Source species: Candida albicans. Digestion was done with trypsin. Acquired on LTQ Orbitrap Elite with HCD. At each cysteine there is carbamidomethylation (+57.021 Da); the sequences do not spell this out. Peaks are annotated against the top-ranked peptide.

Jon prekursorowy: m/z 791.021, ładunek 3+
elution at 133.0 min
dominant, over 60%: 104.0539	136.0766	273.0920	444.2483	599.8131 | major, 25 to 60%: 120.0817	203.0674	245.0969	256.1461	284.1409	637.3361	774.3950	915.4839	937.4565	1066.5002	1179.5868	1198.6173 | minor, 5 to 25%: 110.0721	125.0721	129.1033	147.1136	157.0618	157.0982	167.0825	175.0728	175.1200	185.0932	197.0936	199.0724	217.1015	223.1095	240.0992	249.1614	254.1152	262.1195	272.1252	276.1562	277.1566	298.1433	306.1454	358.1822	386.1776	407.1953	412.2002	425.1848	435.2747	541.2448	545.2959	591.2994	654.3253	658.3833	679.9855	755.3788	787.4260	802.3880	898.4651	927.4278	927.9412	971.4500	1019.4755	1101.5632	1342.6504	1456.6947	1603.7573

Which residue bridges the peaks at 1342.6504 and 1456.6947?
The match is asparagine (N): gap 114.0443, residue mass 114.0429.

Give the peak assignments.
175.1200 = y1 +R | 435.2747 = y3 +FI | 637.3361 = y5 +SD | 774.3950 = y6 +H | 937.4565 = y7 +Y | 1066.5002 = y8 +E | 1179.5868 = y9 +I | 1342.6504 = y10 +Y | 1456.6947 = y11 +N | 1603.7573 = y12 +F | 802.3880 = y12^2+ | 927.4278 = y14^2+ +SY | 1019.4755 = y16^2+ +PS | 679.9855 = y16^3+ | 203.0674 = b2 +SD | 175.0728 = a2 | 254.1152 = int(PSS-H2O) | 272.1252 = int(PSS) | 425.1848 = int(YFN) | 104.0539 = imm(M) | 110.0721 = imm(H) | 120.0817 = imm(F) | 136.0766 = imm(Y)

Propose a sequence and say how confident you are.
* SDMPSSYFNYIEYHSDFIR (confidence 99%)